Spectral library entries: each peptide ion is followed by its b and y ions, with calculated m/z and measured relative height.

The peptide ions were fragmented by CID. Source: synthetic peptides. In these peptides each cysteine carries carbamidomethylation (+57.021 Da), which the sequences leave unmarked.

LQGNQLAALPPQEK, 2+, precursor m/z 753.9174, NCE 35
242.150 1 b2+
276.155 1 y2+
299.171 1 b3+
404.214 1 y3+
413.214 1 b4+
483.785 1 y9++
501.267 2 y4+
541.273 1 b5+
598.320 100 y5+
604.835 1 y11++
633.346 1 y12++
654.357 3 b6+
697.375 1 y13++
711.404 12 y6+
725.394 3 b7+
782.441 11 y7+
796.431 4 b8+
853.478 10 y8+
909.515 39 b9+
966.562 5 y9+
1006.568 2 b10+
1094.620 1 y10+
1103.621 1 b11+
1208.663 1 y11+
1231.679 1 b12+
1265.685 7 y12+
1360.722 1 b13+

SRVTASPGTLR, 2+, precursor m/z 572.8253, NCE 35
175.119 15 y1+
244.140 25 b2+
258.150 1 b5++
272.166 2 y5++
288.203 6 y2+
315.682 1 y6++
343.209 7 b3+
350.193 2 b7++
351.201 3 y7++
378.704 3 b8++
401.725 1 y8++
429.227 5 b9++
444.257 6 b4+
446.272 2 y4+
451.259 3 y9++
485.769 2 b10++
515.294 67 b5+
529.309 7 y10++
543.325 58 y5+
602.326 45 b6+
630.357 45 y6+
699.378 2 b7+
701.394 41 y7+
756.400 12 b8+
802.442 79 y8+
857.448 33 b9+
901.510 100 y9+
970.532 44 b10+

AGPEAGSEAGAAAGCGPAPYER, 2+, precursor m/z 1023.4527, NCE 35
304.162 2 y2+
355.161 3 b4+
426.198 5 b5+
467.225 1 y3+
483.220 3 b6+
564.278 54 y4+
570.252 2 b7+
610.280 1 y12++
635.315 3 y5+
674.309 1 y14++
699.294 9 b8+
732.367 19 y6+
770.332 18 b9+
782.346 1 y16++
789.389 58 y7+
810.857 3 y17++
827.353 8 b10+
846.376 5 y18++
898.390 23 b11+
949.420 21 y8+
959.423 53 y20++
969.427 36 b12+
987.934 5 y21++
1006.441 100 y9+
1040.464 19 b13+
1077.478 81 y10+
1097.486 8 b14+
1148.515 73 y11+
1219.552 27 y12+
1257.516 25 b15+
1276.574 81 y13+
1314.538 9 b16+
1347.611 55 y14+
1411.591 2 b17+
1476.654 16 y15+
1482.628 45 b18+
1563.686 11 y16+
1579.681 1 b19+
1620.707 28 y17+
1691.744 9 y18+
1742.744 7 b20+
1820.787 1 y19+
1871.786 12 b21+
1917.840 1 y20+

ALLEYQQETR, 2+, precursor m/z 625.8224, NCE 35
175.119 1 y1+
185.128 4 b2+
276.167 11 y2+
298.213 11 b3+
331.167 1 y5++
405.209 12 y3+
412.698 3 y6++
427.255 14 b4+
477.220 4 y7++
533.762 100 y8++
590.304 18 y9++
590.318 18 b5+
661.326 31 y5+
718.377 12 b6+
824.390 67 y6+
846.436 8 b7+
953.432 49 y7+
975.478 11 b8+
1066.516 19 y8+
1076.526 6 b9+
1179.600 1 y9+

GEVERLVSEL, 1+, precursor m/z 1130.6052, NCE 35
348.177 1 y3+
415.182 2 b4+
447.245 1 y4+
560.329 1 y5+
571.283 21 b5+
684.367 8 b6+
716.430 50 y6+
783.436 9 b7+
845.473 3 y7+
870.468 9 b8+
944.541 100 y8+
999.511 81 b9+
1073.584 1 y9+

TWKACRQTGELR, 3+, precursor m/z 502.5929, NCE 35
175.119 1 y1+
209.126 1 y3++
244.137 1 b4++
288.134 34 b2+
288.161 34 y5++
288.203 34 y2+
324.152 1 b5++
352.190 1 y6++
402.203 3 b6++
416.229 1 b3+
417.246 2 y3+
430.241 2 y7++
466.232 3 b7++
474.267 3 y4+
487.266 2 b4+
510.256 4 y8++
516.756 1 b8++
545.775 40 y9++
575.315 2 y5+
609.788 100 b10++
609.822 100 y10++
647.297 1 b5+
666.330 1 b11++
702.862 2 y11++
703.373 4 y6+
803.398 3 b6+
859.474 1 y7+
931.457 4 b7+
1032.504 1 b8+
1089.526 1 b9+
1090.542 1 y9+

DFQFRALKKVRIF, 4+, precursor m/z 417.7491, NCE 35
218.139 2 y3++
221.483 1 y5+++
264.181 2 y6+++
267.674 1 y4++
279.170 1 y2+
325.555 1 y8+++
331.721 1 y5++
336.187 1 b8+++
383.188 1 b6++
395.769 2 y6++
435.271 4 y3+
439.730 1 b7++
452.311 2 y7++
463.942 100 b11+++
501.637 8 b12+++
534.340 13 y4+
538.230 1 b4+
567.825 1 b9++
617.359 2 b10++
639.414 1 y10++
662.435 6 y5+
694.331 1 b5+
695.409 1 b11++
703.443 1 y11++
765.368 1 b6+
790.530 1 y6+
878.452 1 b7+
903.614 1 y7+
974.651 1 y8+
1006.547 1 b8+